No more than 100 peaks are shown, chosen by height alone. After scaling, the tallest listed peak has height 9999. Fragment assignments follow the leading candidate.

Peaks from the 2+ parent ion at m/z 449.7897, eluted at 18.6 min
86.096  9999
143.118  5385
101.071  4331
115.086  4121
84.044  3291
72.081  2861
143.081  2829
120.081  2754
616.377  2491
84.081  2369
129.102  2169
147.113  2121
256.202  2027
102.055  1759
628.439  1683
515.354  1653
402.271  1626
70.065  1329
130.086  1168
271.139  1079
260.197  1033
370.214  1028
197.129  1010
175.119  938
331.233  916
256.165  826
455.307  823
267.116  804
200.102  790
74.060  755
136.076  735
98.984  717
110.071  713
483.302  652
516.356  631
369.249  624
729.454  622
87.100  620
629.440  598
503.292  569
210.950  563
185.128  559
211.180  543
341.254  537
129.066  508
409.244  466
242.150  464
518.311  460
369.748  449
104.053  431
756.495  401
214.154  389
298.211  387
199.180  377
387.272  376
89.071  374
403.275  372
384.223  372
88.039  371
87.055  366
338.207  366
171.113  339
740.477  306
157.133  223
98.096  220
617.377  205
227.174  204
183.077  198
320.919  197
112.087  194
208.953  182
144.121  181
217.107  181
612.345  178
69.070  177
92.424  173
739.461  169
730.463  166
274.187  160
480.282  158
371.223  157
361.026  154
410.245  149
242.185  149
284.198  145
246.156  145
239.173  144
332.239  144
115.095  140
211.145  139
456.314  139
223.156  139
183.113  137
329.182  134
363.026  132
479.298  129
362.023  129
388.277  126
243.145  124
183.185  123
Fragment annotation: 147.11: y1 +K, 260.20: y2 +L, 331.23: y3 +A, 402.27: y4 +A, 515.35: y5 +L, 628.44: y6 +I, 756.50: y7 +Q, 143.08: b2 +AA, 271.14: b3 +Q, 384.22: b4 +I, 129.10: y1-H2O, 130.09: y1-NH3, 242.19: y2-H2O, 479.30: b5-H2O, 480.28: b5-NH3, 115.09: a2, 243.15: a3, 256.17: int(LAA), 298.21: int(ILA), 369.25: int(ILAA), 84.04: Imm-Q-NH3, 84.08: Imm-K-NH3, 86.10: Imm-L/I, 101.07: Imm-Q, 87.10: Imm-L/I isotope, 332.24: y3 isotope, 403.28: y4 isotope, 516.36: y5 isotope, 629.44: y6 isotope
Candidates:
1. AAQILAALK (prob. 99%)
Chemical formula: C41H75N11O11
Cleavages seen: 7 of 8
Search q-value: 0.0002
Observed mass: 897.565 Da

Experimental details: The sample: organism: Helicobacter pylori. Protease for the digest: trypsin.